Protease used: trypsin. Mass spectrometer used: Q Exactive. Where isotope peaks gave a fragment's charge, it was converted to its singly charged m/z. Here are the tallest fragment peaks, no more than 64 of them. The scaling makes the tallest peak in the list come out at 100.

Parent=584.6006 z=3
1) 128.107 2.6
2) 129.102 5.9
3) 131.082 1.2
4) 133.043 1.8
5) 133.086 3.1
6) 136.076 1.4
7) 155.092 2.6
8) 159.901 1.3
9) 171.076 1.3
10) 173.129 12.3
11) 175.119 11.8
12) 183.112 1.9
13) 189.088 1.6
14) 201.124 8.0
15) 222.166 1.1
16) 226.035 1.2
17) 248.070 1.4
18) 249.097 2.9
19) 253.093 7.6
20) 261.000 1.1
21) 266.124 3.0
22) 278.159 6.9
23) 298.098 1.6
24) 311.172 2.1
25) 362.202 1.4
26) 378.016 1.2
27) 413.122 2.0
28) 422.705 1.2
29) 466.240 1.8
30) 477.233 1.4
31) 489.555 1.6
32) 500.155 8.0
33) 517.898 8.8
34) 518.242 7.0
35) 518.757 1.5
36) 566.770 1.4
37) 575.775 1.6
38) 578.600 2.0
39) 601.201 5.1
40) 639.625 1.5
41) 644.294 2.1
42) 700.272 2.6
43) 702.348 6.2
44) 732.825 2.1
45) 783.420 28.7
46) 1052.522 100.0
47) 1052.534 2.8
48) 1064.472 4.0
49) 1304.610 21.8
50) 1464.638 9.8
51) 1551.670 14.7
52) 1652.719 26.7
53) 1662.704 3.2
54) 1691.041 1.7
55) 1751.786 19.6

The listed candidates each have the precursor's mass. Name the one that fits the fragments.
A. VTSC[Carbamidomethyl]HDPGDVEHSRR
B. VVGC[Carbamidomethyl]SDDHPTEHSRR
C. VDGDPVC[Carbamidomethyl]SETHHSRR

Answer: A

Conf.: 0.99
Peak assignments: y9+ 1052.522, y6+ 783.420, y14+ 1652.719, y11+ 1304.610, parent+ 1751.786, y13+ 1551.670, a2+ 173.129, y1+ 175.119, y12+ 1464.638, y13+++ 517.898, int. SC[Carbamidomethyl]HD 500.155, b2+ 201.124, int. HD 253.093, y4++ 278.159, b6+ 700.272, y11-NH3++ 644.294, y12++ 732.825, int. C[Carbamidomethyl]HD 413.122, parent-H2O+++ 578.600, b2-H2O+ 183.112, imm C(cam) 133.043, int. C[Carbamidomethyl]H 298.098, int. TS 189.088, int. SC[Carbamidomethyl] 248.070, int. TS-H2O 171.076